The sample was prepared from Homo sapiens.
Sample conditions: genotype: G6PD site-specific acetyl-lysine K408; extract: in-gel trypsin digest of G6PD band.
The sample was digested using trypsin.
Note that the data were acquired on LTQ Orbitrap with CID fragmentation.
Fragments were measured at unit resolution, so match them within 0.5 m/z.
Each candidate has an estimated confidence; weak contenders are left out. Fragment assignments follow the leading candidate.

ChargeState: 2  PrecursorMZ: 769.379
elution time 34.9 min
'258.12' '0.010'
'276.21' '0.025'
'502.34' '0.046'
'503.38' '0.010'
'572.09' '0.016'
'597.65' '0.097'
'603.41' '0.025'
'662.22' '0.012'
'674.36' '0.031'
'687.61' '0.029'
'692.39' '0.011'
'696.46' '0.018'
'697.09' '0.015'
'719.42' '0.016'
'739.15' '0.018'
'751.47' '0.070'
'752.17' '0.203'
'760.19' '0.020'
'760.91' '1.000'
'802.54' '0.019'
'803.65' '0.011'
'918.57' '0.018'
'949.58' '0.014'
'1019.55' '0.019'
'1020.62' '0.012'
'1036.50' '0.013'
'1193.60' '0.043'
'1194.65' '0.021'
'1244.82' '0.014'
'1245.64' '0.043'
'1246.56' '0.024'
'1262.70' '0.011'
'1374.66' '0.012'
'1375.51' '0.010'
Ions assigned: 276.21 -> y2, 502.34 -> y4, 603.41 -> y5, 674.36 -> y6, 1193.60 -> y10, 597.65 -> y10++, 1262.70 -> b11, 1019.55 -> b9-NH3, 1245.64 -> b11-NH3, 503.38 -> y4 isotope, 1020.62 -> b9-NH3 isotope, 1194.65 -> y10 isotope, 1246.56 -> b11-NH3 isotope
Peptide call: QSEPFFKATPEEK
Est. probability: 99%
Next best: none close
Mods: none | Chemical formula: C70H104N16O23 | Calculated monoisotopic mass: 1536.7460 Da | Species: Homo sapiens | Precursor neutral mass: 1536.743 Da | Order taken from the database: Q1-E3, P4-K7, P10-E11, E12-K13